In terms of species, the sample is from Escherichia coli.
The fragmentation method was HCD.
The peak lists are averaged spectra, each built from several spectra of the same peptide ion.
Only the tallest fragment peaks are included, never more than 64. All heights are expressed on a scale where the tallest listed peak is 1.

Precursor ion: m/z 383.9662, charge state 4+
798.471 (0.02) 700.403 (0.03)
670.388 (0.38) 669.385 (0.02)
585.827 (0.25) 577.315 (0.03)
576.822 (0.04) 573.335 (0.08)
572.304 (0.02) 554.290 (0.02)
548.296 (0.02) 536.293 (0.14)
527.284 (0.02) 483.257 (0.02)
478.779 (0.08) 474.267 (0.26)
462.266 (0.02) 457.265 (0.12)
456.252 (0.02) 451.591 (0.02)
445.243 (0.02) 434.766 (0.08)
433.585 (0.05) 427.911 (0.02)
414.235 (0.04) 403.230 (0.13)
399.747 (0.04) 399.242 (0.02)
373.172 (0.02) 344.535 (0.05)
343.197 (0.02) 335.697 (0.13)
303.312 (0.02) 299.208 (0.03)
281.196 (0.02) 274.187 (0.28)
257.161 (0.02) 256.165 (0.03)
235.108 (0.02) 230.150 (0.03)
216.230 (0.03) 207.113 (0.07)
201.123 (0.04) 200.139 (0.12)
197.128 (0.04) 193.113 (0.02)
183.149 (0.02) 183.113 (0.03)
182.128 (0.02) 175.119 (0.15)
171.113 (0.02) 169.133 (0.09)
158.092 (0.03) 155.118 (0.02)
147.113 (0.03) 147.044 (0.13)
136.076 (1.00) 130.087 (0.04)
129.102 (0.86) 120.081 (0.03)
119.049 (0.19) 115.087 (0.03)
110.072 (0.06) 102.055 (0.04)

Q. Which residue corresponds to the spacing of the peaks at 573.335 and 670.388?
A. A residue mass of 97.053, that of proline (P), matches the observed gap of 97.053.

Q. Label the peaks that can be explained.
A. 102.055 (imm E), 136.076 (imm Y), 158.092 (y_1-NH3), 169.133 (PV-CO internal), 171.113 (VA internal), 175.119 (y_1), 193.113 (y_3-H2O^2+), 197.128 (PV internal), 200.139 (AK internal), 207.113 (a_2), 230.150 (TK internal), 235.108 (b_2), 257.161 (y_2-NH3), 274.187 (y_2), 299.208 (AKV internal), 335.697 (y_6^2+), 343.197 (y_13^4+), 373.172 (VDGT internal), 399.747 (y_7^2+), 403.230 (y_3), 414.235 (AKVD internal), 433.585 (y_12^3+), 445.243 (b_4-NH3), 456.252 (y_4-H2O), 457.265 (y_13^3+), 462.266 (b_4), 474.267 (y_4), 478.779 (y_9^2+), 527.284 (y_10-H2O^2+), 536.293 (y_10^2+), 573.335 (y_5), 576.822 (y_11-H2O^2+), 577.315 (y_11-H2O^2+ isotope), 585.827 (y_11^2+), 670.388 (y_6)

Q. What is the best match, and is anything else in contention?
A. YAKVDGTKPVAEVR, probability 99%